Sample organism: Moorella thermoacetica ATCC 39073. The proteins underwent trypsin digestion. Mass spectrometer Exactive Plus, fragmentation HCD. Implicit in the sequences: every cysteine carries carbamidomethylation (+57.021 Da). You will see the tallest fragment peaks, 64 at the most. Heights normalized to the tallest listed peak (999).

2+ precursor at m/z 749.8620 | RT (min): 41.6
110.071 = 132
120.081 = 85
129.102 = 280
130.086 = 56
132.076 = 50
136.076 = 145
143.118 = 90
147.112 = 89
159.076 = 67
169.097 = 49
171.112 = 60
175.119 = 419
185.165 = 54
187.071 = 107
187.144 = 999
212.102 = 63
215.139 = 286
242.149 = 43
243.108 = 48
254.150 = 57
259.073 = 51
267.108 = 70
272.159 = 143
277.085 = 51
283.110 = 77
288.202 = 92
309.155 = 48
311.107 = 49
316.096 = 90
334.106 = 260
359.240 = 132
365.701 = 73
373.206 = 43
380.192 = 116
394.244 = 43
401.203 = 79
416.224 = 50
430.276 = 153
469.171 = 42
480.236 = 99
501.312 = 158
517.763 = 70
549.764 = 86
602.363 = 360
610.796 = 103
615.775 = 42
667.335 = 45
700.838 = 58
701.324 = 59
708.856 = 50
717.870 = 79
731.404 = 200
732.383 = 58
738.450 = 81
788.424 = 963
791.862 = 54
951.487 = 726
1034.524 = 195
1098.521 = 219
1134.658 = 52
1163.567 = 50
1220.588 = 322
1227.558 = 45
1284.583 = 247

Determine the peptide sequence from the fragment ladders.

The 2+ precursor ion, m/z 749.8620, has neutral mass 1497.709 Da.

y ions, from the C-terminus, starting at water plus a proton (19.018):
y1 175.119: +156.101 = R
y2 288.202: +113.083 = L/I
y3 359.240: +71.038 = A
y4 430.276: +71.036 = A
y5 501.312: +71.036 = A
y6 602.363: +101.051 = T
y7 731.404: +129.041 = E
y8 788.424: +57.020 = G
y9 951.487: +163.063 = Y
y10 1098.521: +147.034 = M(+15.99)
y11 1227.558: +129.037 = E
y12 1284.583: +57.025 = G
From the end of the y ladder to the whole peptide (MH+): 214.13 = maybe L/I + T; order not shown

b ions: N-terminus first, starting mass one proton (1.007):
b2 215.139: +214.132 = maybe L/I + T; order not shown
b3 272.159: +57.020 = G
b4 401.203: +129.044 = E

Together the steps give [214.132]GEM[Oxidation]YGETAAALR, with each open stretch written as its mass. Mass does not tell L from I, so L stands for either.

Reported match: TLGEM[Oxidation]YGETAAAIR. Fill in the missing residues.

The gap of 214.132 is TL, calculated 214.132.
The peptide's calculated mass is 1497.713 Da.

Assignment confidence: firm
Peaks accounted for:
187.144 a2
788.424 y8
951.487 y9
175.119 y1
602.363 y6
1220.588 y12-CH4SO
215.139 b2
334.106 internal-GEM[Oxidation]
1284.583 y12
1098.521 y10
731.404 y7
1034.524 y10-CH4SO
501.312 y5
430.276 y4
136.076 imm(Y)
272.159 b3
359.240 y3
187.071 internal-GE
288.202 y2
143.118 internal-LG-CO
316.096 internal-GEM[Oxidation]-H2O
549.764 y10 2+
401.203 b4
283.110 internal-M[Oxidation]Y-CO
517.763 y10-CH4SO 2+
159.076 internal-GE-CO
171.112 internal-LG
254.150 b3-H2O
277.085 internal-EM[Oxidation]
259.073 internal-EM[Oxidation]-H2O
1163.567 y11-CH4SO
311.107 internal-M[Oxidation]Y
1227.558 y11
373.206 a4